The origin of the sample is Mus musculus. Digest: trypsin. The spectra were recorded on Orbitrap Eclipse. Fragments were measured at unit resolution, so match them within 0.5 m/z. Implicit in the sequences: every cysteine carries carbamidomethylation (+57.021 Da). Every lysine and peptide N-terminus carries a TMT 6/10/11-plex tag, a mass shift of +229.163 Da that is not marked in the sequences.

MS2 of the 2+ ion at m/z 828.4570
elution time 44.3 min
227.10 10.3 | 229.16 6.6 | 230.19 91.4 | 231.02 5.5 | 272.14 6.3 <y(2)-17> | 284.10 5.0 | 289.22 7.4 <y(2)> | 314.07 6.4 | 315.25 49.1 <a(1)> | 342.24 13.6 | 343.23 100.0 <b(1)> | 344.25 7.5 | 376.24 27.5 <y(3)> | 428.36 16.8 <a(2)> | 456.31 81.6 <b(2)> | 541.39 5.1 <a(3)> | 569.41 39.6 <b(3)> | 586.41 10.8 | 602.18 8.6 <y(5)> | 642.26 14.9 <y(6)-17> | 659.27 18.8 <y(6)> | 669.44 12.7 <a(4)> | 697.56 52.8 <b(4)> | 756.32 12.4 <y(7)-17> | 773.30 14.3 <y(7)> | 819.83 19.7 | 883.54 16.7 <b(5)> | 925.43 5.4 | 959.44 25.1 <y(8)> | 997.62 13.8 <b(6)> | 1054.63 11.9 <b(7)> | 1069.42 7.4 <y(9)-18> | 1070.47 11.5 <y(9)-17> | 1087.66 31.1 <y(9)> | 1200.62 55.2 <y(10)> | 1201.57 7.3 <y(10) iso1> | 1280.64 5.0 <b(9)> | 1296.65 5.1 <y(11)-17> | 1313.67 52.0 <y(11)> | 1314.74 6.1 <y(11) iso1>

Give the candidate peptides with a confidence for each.
LIIQWNGPESNR
Est. probability: 99%

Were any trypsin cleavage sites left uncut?
Missed sites: 0.

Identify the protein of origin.
Villin-1 (Vil1, Q62468), residues 173 to 184.